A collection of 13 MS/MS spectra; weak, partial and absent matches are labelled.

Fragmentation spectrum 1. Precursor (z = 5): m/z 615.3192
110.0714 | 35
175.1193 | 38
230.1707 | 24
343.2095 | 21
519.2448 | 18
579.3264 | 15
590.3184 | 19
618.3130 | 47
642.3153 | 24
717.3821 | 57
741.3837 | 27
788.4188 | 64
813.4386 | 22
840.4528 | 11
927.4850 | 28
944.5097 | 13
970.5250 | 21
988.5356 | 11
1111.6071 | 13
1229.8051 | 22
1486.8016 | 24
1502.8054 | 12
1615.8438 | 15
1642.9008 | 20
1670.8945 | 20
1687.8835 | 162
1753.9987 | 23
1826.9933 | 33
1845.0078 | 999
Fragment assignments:
y1 +R 175.1193
y5 579.3264
y7 +PH 813.4386
immonium H 110.0714
intact tag 230.1707
Suggested sequence: [+229.1629]-VYM[+15.9949]GHGGK[+229.1629]PWVSDFSHPHYLAGR
Estimated probability: 60%
Other contenders: anything else [40%]

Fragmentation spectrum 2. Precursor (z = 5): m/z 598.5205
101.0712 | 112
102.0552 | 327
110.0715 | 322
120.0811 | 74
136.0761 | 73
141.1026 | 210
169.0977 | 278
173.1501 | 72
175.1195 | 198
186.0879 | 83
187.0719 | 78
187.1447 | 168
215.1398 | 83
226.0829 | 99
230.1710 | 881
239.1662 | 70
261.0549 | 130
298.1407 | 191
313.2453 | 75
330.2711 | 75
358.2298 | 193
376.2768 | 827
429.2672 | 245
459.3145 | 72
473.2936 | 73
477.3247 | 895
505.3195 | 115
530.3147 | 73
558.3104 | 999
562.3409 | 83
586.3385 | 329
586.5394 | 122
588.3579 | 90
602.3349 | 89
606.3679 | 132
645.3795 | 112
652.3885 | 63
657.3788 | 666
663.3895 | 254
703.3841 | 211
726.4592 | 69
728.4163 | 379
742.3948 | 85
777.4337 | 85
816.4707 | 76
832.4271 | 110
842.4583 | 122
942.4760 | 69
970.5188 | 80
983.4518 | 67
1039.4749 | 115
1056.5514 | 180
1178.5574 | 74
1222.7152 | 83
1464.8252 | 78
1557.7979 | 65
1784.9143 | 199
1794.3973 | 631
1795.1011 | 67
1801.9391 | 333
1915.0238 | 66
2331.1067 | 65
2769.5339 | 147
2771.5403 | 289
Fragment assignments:
y1 +K[+229.1629] 376.2768
y2 +T 477.3247
y2^2 239.1662
y3 +E 606.3679
y4 +G 663.3895
y5 +N 777.4337
b1 +[+229.1629]-Q 358.2298
b2 +A 429.2672
b3 +E 558.3104
b4 +V 657.3788
b5 +A 728.4163
b6 +N 842.4583
b7 +Q 970.5188
b12 1801.9391
b13 +L 1915.0238
y2-18 459.3145
y3-18 588.3579
y4-18 645.3795
y8-18 1056.5514
b12-17 1784.9143
a3 530.3147
int PA-28 141.1026
int PA 169.0977
int AN 186.0879
int GE 187.0719
int PAE 298.1407
int K[+229.1629]ED 602.3349
int TK[+229.1629]ED 703.3841
immonium Q 101.0712
immonium E 102.0552
intact tag 230.1710
Suggested sequence: [+229.1629]-QAEVANQETK[+229.1629]EDLPAENGETK[+229.1629]
Estimated probability: 99%
Calculated monoisotopic mass: 2987.5656 Da | Error: +0.2 ppm | Protein: Non-histone chromosomal protein HMG-14 (HMGN1, P05114)

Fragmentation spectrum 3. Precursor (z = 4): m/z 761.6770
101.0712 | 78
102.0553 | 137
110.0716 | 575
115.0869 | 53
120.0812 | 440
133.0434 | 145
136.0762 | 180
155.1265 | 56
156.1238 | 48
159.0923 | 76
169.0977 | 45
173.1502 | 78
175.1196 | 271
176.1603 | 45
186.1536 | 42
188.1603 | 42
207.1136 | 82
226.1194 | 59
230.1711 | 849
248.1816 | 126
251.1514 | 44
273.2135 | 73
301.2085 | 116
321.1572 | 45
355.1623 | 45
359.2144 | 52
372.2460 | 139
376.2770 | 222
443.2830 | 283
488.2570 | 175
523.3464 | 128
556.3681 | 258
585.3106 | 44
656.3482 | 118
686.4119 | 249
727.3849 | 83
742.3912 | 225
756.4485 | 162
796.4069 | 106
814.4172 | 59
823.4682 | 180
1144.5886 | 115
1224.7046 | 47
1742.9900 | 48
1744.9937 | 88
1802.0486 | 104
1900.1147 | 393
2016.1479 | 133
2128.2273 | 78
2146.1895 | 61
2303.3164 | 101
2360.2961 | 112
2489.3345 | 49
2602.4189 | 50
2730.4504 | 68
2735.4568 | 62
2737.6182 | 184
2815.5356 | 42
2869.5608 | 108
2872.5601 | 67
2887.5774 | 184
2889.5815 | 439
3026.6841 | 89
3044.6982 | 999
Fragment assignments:
y1 +R 175.1196
y6 742.3912
y12 1900.1147
y14 +LD 2128.2273
b1 +[+229.1629]-A 301.2085
b2 +A 372.2460
b3 +A 443.2830
b4 +L 556.3681
b6 +EA 756.4485
b9 +C[+57.0215]LD 1144.5886
b20 2869.5608
y2-17 321.1572
a1 273.2135
immonium Q 101.0712
immonium E 102.0553
immonium F 120.0812
immonium C(cam) 133.0434
immonium Y 136.0762
intact tag 230.1711
Suggested sequence: [+229.1629]-AAALEAC[+57.0215]LDVTK[+229.1629]QK[+229.1629]DLSGFYR
Estimated probability: 90%
Calculated monoisotopic mass: 3042.6781 Da | Error: +0.3 ppm | Protein: Nuclear speckle splicing regulatory protein 1 (NSRP1, Q9H0G5)

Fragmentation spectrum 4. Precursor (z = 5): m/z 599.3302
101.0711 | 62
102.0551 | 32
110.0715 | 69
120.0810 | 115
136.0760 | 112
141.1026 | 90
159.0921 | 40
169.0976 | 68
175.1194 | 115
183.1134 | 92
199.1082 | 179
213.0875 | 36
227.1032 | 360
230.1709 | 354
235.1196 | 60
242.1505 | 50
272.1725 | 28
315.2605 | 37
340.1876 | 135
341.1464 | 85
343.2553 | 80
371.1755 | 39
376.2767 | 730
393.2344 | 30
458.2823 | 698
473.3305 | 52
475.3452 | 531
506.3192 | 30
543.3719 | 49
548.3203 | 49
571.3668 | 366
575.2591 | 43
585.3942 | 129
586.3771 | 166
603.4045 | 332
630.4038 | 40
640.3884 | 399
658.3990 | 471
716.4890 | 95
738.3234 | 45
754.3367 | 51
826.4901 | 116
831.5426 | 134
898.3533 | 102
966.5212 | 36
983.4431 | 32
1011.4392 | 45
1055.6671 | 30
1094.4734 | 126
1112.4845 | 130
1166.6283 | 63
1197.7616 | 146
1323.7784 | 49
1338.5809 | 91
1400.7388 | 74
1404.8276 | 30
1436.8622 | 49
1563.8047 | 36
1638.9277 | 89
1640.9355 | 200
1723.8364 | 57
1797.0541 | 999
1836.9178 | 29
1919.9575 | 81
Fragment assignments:
y1 +K[+229.1629] 376.2767
y2 +V 475.3452
y3 +Q 603.4045
y4 +L 716.4890
y7 +PEL 1055.6671
b1 +[+229.1629]-I 343.2553
b2 +D 458.2823
b3 +I 571.3668
b4 +S 658.3990
b6 +PA 826.4901
b9 +PEN 1166.6283
b11 +PH 1400.7388
b12 +Y 1563.8047
b13 +C[+57.0215] 1723.8364
b14 +L 1836.9178
y3-18 585.3942
y3-17 586.3771
b4-18 640.3884
b15-18 1919.9575
a1 315.2605
a3 543.3719
a4 630.4038
int PA-28 141.1026
int PA 169.0976
int TP 199.1082
int PE 227.1032
int PH 235.1196
int LQ 242.1505
int PEL 340.1876
int PEN 341.1464
int PENPH 575.2591
int PENPHY 738.3234
immonium Q 101.0711
immonium E 102.0551
immonium H 110.0715
immonium Y 136.0760
intact tag 230.1709
Suggested sequence: [+229.1629]-IDISPAPENPHYC[+57.0215]LTPELLQVK[+229.1629]
Estimated probability: 99%
Calculated monoisotopic mass: 2991.6145 Da | Error: +0.0 ppm | Protein: Dedicator of cytokinesis protein 7 (DOCK7, Q96N67)

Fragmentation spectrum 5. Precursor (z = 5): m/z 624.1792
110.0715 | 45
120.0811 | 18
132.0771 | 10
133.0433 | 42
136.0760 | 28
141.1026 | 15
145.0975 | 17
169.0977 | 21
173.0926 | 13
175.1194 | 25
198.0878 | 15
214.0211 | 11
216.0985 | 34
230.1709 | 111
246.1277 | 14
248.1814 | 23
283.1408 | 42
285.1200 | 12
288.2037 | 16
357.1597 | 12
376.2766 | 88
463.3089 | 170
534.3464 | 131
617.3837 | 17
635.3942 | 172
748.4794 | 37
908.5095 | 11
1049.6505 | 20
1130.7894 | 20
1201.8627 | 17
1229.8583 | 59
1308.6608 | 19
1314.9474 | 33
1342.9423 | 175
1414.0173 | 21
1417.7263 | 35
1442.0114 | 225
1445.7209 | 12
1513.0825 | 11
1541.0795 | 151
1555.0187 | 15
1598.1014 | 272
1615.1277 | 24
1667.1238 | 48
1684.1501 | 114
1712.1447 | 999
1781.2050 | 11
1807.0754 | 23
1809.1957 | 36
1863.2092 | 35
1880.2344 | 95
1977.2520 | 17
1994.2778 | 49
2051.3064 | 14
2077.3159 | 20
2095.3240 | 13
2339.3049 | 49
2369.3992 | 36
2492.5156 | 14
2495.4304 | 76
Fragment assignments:
y1 +K[+229.1629] 376.2766
y2 +S 463.3089
y3 +A 534.3464
y4 +T 635.3942
y5 +L 748.4794
y6 +C[+57.0215] 908.5095
b4 1130.7894
b5 +V 1229.8583
b6 +I 1342.9423
b7 +V 1442.0114
b8 +V 1541.0795
b9 +G 1598.1014
b10 +N 1712.1447
b11 +P 1809.1957
b12 +A 1880.2344
b13 +N 1994.2778
b14 +T 2095.3240
b16 +NC[+57.0215] 2369.3992
y4-18 617.3837
b12-17 1863.2092
b13-17 1977.2520
b14-18 2077.3159
a5 1201.8627
a6 1314.9474
a7 1414.0173
a8 1513.0825
a10 1684.1501
a11 1781.2050
int PA-28 141.1026
int TA-28 145.0975
int PA 169.0977
int TA 173.0926
int NT-18 198.0878
int NT 216.0985
int NPA 283.1408
immonium C(cam) 133.0433
intact tag 230.1709
Suggested sequence: [+229.1629]-K[+229.1629]SVK[+229.1629]VIVVGNPANTNC[+57.0215]LTASK[+229.1629]
Estimated probability: 99%
Calculated monoisotopic mass: 3115.8563 Da | Error: +1.1 ppm | Protein: Malate dehydrogenase, cytoplasmic (MDH1, P40925)

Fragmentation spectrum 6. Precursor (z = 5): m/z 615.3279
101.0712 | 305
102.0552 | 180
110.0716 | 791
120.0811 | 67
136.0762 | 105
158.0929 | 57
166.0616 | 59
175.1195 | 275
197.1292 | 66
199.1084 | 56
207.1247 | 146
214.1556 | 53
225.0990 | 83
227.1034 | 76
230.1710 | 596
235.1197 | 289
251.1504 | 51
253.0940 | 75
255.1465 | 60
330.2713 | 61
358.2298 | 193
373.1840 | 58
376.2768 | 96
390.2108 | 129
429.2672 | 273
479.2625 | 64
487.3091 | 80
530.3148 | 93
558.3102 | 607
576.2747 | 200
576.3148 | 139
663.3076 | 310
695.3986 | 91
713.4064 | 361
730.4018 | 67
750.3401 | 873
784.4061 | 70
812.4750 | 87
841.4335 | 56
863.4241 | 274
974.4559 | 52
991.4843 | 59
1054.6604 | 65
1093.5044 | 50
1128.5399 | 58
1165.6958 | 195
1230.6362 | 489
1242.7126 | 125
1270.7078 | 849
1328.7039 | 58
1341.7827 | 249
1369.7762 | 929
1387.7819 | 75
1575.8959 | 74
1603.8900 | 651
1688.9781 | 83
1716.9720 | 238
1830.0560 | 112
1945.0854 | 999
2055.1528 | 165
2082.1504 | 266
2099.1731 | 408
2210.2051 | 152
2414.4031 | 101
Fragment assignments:
y1 +R 175.1195
y3 +NT 390.2108
y5 +GE 576.2747
y6 +S 663.3076
y7 +S 750.3401
y8 +I 863.4241
y9 +Q 991.4843
y10 +H 1128.5399
b1 +[+229.1629]-Q 358.2298
b2 +A 429.2672
b3 +E 558.3102
b5 +PE 784.4061
b7 +EK[+229.1629] 1270.7078
b8 +V 1369.7762
b10 +PH 1603.8900
b11 +L 1716.9720
b12 +I 1830.0560
b13 +D 1945.0854
b14 +H 2082.1504
b15 +Q 2210.2051
y1-17 158.0929
y3-17 373.1840
y9-17 974.4559
a3 530.3148
a7 1242.7126
a8 1341.7827
a10 1575.8959
a11 1688.9781
int VP 197.1292
int EP-28 199.1084
int PH-28 207.1247
int DH-28 225.0990
int EP 227.1034
int PH 235.1197
int HL 251.1504
int DH 253.0940
int HLID 479.2625
int EK[+229.1629] 487.3091
int PHLID 576.3148
int PEEK[+229.1629] 713.4064
int PEEK[+229.1629]V 812.4750
immonium Q 101.0712
immonium E 102.0552
immonium H 110.0716
intact tag 230.1710
Suggested sequence: [+229.1629]-QAEPEEK[+229.1629]VPHLIDHQISSGENTR
Estimated probability: 99%
Calculated monoisotopic mass: 3071.6042 Da | Error: -0.3 ppm | Protein: SR-related and CTD-associated factor 8 (SCAF8, Q9UPN6)

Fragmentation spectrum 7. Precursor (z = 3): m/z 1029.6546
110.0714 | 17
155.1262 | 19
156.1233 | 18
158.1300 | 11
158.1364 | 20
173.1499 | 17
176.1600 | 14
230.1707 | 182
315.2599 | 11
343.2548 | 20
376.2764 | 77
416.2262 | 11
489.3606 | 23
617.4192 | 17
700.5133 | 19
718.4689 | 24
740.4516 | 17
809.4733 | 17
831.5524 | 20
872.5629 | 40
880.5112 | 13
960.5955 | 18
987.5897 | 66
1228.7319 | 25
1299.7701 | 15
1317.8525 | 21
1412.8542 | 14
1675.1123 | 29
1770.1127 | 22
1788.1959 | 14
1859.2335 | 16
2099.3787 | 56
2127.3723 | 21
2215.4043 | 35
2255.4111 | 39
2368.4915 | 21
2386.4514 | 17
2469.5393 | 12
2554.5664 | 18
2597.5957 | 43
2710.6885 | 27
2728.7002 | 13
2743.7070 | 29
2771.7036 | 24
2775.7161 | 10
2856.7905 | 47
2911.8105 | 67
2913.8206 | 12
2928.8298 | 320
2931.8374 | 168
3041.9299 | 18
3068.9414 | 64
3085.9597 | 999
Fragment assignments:
y1 +K[+229.1629] 376.2764
y14 2215.4043
b4 872.5629
intact tag 230.1707
Suggested sequence: [+229.1629]-AK[+229.1629]VDLK[+229.1629]PLLSSLSANK[+229.1629]EK[+229.1629]
Estimated probability: 60%
Other contenders: anything else [40%]

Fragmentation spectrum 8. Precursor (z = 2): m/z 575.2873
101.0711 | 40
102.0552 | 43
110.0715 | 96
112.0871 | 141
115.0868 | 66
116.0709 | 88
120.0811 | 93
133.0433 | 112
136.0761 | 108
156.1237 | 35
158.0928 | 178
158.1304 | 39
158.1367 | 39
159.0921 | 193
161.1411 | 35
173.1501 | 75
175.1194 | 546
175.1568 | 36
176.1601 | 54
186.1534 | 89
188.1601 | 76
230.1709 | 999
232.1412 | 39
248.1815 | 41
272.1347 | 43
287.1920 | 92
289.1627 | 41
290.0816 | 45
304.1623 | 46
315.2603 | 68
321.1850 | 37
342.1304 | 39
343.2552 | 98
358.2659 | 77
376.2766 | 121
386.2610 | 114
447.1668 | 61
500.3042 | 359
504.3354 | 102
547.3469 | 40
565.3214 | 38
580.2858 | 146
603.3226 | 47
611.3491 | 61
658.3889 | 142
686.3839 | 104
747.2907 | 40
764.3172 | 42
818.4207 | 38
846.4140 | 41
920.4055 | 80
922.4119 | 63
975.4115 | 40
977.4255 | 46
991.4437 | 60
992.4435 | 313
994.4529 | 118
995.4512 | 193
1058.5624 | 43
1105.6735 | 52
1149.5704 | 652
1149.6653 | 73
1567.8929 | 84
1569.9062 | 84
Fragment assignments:
y1 +R 175.1194
y2 +E 304.1623
y5 +NWC[+57.0215] 764.3172
b1 +[+229.1629]-G 287.1920
b2 +V 386.2610
b3 +N 500.3042
b4 +W 686.3839
b5 +C[+57.0215] 846.4140
y1-17 158.0928
y3-17 447.1668
y5-17 747.2907
a2 358.2659
a4 658.3889
a5 818.4207
parent 1149.5704
immonium E 102.0552
immonium R-17 112.0871
immonium C(cam) 133.0433
immonium W 159.0921
intact tag 230.1709
Suggested sequence: [+229.1629]-GVNWC[+57.0215]ER
Estimated probability: 98%
Calculated monoisotopic mass: 1148.5600 Da | Error: +0.1 ppm | Protein: Low-density lipoprotein receptor (LDLR, P01130)

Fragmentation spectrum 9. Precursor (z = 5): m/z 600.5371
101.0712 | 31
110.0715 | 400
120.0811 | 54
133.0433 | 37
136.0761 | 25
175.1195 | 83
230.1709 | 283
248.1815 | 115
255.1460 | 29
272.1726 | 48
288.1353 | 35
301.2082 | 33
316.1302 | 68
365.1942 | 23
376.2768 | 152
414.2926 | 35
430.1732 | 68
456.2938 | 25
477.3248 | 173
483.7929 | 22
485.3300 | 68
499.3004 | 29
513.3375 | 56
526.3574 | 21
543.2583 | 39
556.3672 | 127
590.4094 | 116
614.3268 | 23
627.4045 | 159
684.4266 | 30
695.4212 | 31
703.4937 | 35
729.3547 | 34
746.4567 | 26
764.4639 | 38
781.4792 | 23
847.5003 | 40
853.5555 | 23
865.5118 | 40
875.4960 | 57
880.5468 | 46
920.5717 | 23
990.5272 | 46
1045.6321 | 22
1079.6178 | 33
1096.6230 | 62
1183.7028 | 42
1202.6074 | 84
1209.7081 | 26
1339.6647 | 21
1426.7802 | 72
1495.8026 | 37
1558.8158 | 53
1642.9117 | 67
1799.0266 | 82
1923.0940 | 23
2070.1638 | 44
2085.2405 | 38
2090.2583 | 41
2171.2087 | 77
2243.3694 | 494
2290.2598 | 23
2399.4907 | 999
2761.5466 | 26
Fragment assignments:
y1 +R 175.1195
b1 +[+229.1629]-A 301.2082
b2 +I 414.2926
b3 +A 485.3300
b4 +A 556.3672
b5 +A 627.4045
b6 +H 764.4639
b7 +T 865.5118
y5-64 875.4960
y6-64 990.5272
y8-64 1202.6074
y9-64 1339.6647
y12-64 1923.0940
y13-64 2070.1638
b6-18 746.4567
b7-18 847.5003
b16-18 2171.2087
immonium H 110.0715
immonium F 120.0811
intact tag 230.1709
Suggested sequence: [+229.1629]-AIAAAHTFLLK[+229.1629]HPDDEM[+15.9949]MK[+229.1629]R
Estimated probability: 50%
Other contenders: [+229.1629]-AIAAAHTFLLK[+229.1629]HPDDEMM[+15.9949]K[+229.1629]R [40%]
The site of the modification is ambiguous.
Protein: Cartilage-associated protein (CRTAP, O75718)

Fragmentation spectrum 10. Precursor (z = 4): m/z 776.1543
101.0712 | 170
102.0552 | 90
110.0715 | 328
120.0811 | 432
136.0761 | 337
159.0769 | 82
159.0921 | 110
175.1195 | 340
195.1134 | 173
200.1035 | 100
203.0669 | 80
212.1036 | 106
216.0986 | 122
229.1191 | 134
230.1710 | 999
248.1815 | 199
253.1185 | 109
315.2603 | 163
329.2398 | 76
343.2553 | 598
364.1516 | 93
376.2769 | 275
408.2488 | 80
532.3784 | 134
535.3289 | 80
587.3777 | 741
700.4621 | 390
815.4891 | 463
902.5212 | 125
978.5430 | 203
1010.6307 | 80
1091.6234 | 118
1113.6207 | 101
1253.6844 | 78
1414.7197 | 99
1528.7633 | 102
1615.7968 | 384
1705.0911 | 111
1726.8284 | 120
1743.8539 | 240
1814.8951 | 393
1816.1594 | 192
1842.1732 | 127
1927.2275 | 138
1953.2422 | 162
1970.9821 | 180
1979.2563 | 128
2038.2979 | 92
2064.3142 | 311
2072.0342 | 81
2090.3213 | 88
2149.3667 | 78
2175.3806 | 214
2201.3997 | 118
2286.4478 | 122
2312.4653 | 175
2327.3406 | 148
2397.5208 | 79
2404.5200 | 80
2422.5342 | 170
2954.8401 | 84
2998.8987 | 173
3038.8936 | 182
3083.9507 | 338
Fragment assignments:
y1 +R 175.1195
y2 +K[+229.1629] 532.3784
y5 +WME 978.5430
y6 +I 1091.6234
y8 +C[+57.0215]Y 1414.7197
y9 +N 1528.7633
y10 +S 1615.7968
y11 +Q 1743.8539
y12 +A 1814.8951
y14 +GV 1970.9821
y15 +T 2072.0342
b1 +[+229.1629]-L 343.2553
b3 +PF 587.3777
b4 +L 700.4621
b5 +D 815.4891
b6 +S 902.5212
y11-17 1726.8284
b8-18 1113.6207
a1 315.2603
int TG 159.0769
int AQ 200.1035
int DS 203.0669
int SQ 216.0986
int LD 229.1191
immonium Q 101.0712
immonium E 102.0552
immonium F 120.0811
immonium Y 136.0761
immonium W 159.0921
intact tag 230.1710
Suggested sequence: [+229.1629]-LPFLDSQTGVAQSNC[+57.0215]YIWMEK[+229.1629]R
Estimated probability: 99%
Calculated monoisotopic mass: 3100.5880 Da | Error: +0.0 ppm | Protein: Zinc finger protein ubi-d4 (DPF2, Q92785)

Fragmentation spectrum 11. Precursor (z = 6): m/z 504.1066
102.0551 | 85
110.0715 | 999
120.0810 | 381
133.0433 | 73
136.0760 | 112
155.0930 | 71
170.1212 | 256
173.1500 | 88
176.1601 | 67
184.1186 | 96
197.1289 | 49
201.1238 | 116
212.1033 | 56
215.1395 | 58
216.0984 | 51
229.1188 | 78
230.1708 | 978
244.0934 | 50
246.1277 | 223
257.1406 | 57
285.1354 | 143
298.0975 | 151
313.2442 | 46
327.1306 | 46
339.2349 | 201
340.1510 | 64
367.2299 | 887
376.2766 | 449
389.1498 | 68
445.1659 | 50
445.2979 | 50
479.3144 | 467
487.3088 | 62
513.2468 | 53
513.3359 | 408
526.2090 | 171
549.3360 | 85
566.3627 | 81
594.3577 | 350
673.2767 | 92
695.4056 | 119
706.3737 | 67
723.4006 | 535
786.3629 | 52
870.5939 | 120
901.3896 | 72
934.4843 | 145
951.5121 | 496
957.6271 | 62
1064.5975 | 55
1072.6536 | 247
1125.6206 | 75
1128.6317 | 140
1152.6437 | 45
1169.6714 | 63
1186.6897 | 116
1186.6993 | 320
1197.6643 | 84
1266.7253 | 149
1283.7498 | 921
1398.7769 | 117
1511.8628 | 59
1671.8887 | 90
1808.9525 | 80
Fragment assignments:
y1 +K[+229.1629] 376.2766
y2 +H 513.3359
y3 +K[+229.1629] 870.5939
y4 +S 957.6271
y4^2 479.3144
y5 +D 1072.6536
y6 +N 1186.6897
y7 +P 1283.7498
y8 +D 1398.7769
y9 +I 1511.8628
y10 +C[+57.0215] 1671.8887
y11 +H 1808.9525
b1 +[+229.1629]-H 367.2299
b1^2 184.1186
b3 +LN 594.3577
b4 +E 723.4006
b6 +ID 951.5121
b7 +L 1064.5975
y6-17 1169.6714
y7-17 1266.7253
b4-17 706.3737
b6-17 934.4843
a1 339.2349
a3 566.3627
a4 695.4056
int ID-28 201.1238
int PN 212.1033
int NE-28 216.0984
int ID 229.1188
int NE 244.0934
int FH-28 257.1406
int FH 285.1354
int HC[+57.0215] 298.0975
int DPN 327.1306
int C[+57.0215]ID 389.1498
int FHC[+57.0215] 445.1659
int SK[+229.1629] 445.2979
int DLFH 513.2468
int HC[+57.0215]ID 526.2090
immonium E 102.0551
immonium H 110.0715
immonium F 120.0810
immonium C(cam) 133.0433
intact tag 230.1708
Suggested sequence: [+229.1629]-HLNEIDLFHC[+57.0215]IDPNDSK[+229.1629]HK[+229.1629]
Estimated probability: 99%
Calculated monoisotopic mass: 3018.5954 Da | Error: +0.2 ppm | Protein: Prostaglandin E synthase 3 (PTGES3, Q15185)

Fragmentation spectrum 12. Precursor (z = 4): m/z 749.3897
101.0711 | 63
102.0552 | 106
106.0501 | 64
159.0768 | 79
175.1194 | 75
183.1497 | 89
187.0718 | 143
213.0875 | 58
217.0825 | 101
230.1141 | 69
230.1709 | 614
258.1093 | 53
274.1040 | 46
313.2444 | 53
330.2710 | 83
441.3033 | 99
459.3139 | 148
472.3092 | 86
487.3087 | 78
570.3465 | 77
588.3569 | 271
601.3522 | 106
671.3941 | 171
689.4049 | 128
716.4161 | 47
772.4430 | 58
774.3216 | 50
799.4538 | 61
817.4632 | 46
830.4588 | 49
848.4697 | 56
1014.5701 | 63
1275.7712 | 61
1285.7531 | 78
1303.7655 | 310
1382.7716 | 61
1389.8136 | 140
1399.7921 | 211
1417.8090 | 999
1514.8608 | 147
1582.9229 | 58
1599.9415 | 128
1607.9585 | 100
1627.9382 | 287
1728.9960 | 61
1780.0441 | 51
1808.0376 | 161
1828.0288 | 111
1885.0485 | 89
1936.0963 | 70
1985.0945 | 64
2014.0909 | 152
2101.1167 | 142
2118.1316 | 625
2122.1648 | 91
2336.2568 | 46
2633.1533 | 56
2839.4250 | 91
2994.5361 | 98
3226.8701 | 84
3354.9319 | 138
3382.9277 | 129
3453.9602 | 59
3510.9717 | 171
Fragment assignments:
y1 +R 175.1194
y6 774.3216
b7 1607.9585
b9 +AE 1808.0376
b10 +Q 1936.0963
b12 +GE 2122.1648
b14 +VD 2336.2568
a9 1780.0441
parent 2994.5361
immonium Q 101.0711
immonium E 102.0552
intact tag 230.1709
Suggested sequence: [+229.1629]-K[+229.1629]LC[+57.0215]FK[+229.1629]ENAEQGEVDMESHR
Estimated probability: 90%
Calculated monoisotopic mass: 2993.5308 Da | Error: -0.4 ppm | Protein: CD99 antigen (CD99, P14209)

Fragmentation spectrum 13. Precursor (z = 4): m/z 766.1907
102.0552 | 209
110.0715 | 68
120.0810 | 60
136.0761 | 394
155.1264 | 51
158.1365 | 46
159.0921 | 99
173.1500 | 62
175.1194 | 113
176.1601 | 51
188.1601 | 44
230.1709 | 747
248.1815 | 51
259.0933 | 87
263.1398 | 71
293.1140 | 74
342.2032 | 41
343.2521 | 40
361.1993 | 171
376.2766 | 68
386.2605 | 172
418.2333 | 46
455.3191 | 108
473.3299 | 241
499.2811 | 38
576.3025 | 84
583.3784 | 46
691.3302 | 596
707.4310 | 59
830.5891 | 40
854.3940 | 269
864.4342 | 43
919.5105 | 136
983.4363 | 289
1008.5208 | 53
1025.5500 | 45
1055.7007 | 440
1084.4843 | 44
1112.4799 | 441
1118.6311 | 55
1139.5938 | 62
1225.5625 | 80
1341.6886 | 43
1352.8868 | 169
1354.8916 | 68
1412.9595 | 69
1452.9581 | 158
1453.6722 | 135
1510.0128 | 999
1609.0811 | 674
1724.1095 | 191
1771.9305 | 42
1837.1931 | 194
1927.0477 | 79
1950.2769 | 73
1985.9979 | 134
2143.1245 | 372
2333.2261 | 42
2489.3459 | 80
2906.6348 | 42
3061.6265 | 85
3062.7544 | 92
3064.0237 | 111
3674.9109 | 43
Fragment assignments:
y1 +K[+229.1629] 376.2766
y2 +P 473.3299
y3 +K[+229.1629] 830.5891
y5 +PQ 1055.7007
y6 +K[+229.1629] 1412.9595
y7 +P 1510.0128
y8 +V 1609.0811
y9 +D 1724.1095
y10 +L 1837.1931
y11 +I 1950.2769
b2 +[+229.1629]-GM 418.2333
b4 +SA 576.3025
b5 +D 691.3302
b6 +Y 854.3940
b7 +E 983.4363
b8 +E 1112.4799
b9 +I 1225.5625
b11 +LD 1453.6722
y2-18 455.3191
a8 1084.4843
int EE 259.0933
int YE 293.1140
int ILD 342.2032
int K[+229.1629]PQ 583.3784
immonium E 102.0552
immonium Y 136.0761
intact tag 230.1709
Suggested sequence: [+229.1629]-GMSADYEEILDVPK[+229.1629]PQK[+229.1629]PK[+229.1629]
Estimated probability: 99%
Calculated monoisotopic mass: 3060.7341 Da | Error: -0.1 ppm | Protein: Zinc finger CCHC domain-containing protein 9 (ZCCHC9, Q8N567)

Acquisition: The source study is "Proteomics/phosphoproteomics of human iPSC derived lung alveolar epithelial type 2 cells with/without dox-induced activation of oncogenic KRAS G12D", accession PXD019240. Sample: Homo sapiens. The digest was prepared with trypsin. The instrument was Q Exactive HF-X. Processing: isotope clusters collapsed and converted to charge 1; other peaks left as measured.